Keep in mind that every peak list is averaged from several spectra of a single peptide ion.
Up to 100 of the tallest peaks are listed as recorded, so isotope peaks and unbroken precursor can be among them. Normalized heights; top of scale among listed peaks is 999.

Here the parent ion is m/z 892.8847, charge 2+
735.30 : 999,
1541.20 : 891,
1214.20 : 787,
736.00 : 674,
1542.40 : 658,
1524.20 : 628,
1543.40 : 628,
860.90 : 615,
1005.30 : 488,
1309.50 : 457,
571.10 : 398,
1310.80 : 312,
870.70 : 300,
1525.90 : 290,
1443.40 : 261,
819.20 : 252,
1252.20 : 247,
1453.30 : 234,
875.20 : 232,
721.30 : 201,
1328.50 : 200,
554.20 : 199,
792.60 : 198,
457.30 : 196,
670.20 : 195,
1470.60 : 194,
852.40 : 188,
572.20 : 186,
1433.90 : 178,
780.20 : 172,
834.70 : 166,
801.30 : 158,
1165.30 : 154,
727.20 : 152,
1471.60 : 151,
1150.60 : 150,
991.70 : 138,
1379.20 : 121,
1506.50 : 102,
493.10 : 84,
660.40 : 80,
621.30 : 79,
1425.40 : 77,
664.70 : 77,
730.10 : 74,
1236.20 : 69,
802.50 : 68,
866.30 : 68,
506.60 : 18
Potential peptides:
* MAIC[Carbamidomethyl]GSC[Carbamidomethyl]GM[Oxidation]MVNNVPK (confidence 0.95)
Share of listed intensity explained: 45% | Stretches of unproven order: M1-I3, G8-M9, N13-V14, P15-K16
Fragment matches: 735.30 [y13²⁺]; 1541.20 [b14]; 1214.20 [b11]; 1005.30 [y9]; 1309.50 [y12]; 571.10 [y5]; 819.20 [b8-H2O]; 1252.20 [y11]; 1328.50 [b12]; 554.20 [y5-NH3]; 457.30 [y4]; 670.20 [y6]; 572.20 [y5 13C]; 780.20 [b7]; 801.30 [y7]; 1165.30 [y10]; 1425.40 [b13-NH3]

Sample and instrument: The biological material was derived from Escherichia coli. Ions fragmented via CID. Fragment m/z values are accurate only to about 0.5.